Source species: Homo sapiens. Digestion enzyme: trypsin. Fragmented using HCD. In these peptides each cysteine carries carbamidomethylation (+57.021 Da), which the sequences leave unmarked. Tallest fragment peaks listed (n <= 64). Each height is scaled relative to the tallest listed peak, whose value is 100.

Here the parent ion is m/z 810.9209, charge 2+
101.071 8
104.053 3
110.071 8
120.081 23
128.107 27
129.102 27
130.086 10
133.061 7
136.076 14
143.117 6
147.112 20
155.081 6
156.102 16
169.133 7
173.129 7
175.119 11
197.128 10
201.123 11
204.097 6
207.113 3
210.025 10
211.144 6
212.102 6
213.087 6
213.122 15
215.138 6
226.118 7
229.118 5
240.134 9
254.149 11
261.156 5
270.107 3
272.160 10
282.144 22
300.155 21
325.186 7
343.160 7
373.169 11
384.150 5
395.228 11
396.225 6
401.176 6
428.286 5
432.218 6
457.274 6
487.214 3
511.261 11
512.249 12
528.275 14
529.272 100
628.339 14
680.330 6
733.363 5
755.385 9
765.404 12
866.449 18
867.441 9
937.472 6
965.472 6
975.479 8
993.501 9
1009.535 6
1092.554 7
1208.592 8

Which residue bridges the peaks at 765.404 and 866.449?
The residue matching the gap of 101.045 is threonine (T), residue mass 101.048.

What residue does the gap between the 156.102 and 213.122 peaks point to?
The separation is 57.020, consistent with glycine (G) at residue mass 57.021.

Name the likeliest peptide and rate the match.
1) (ac)-IGSLDNITHVPGGGNK: 99%

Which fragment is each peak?
  147.112 y1+
  261.156 y2+
  432.218 y5+
  529.272 y6+
  628.339 y7+
  765.404 y8+
  866.449 y9+
  1208.592 y12+
  733.363 y15++
  156.102 b1+
  213.122 b2+
  300.155 b3+
  528.275 b5+
  755.385 b7+
  993.501 b9+
  1092.554 b10+
  129.102 y1-H2O+
  130.086 y1-NH3+
  512.249 y6-NH3+
  282.144 b3-H2O+
  395.228 b4-H2O+
  975.479 b9-H2O+
  128.107 a1+
  272.160 a3+
  155.081 int PG
  169.133 int VP-CO
  173.129 int SL-CO
  197.128 int VP
  201.123 int SL
  212.102 int PGG
  215.138 int IT
  229.118 int LD
  254.149 int VPG
  343.160 int LDN
  373.169 int GSLD
  110.071 immonium H

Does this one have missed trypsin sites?
None were missed.

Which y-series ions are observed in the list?
y1, y2, y5, y6, y7, y8, y9, y12 and y15.

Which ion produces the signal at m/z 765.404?
m/z: 765.404 | Ion: y8+ | Description: the last 8 residues (HVPGGGNK), charge 1+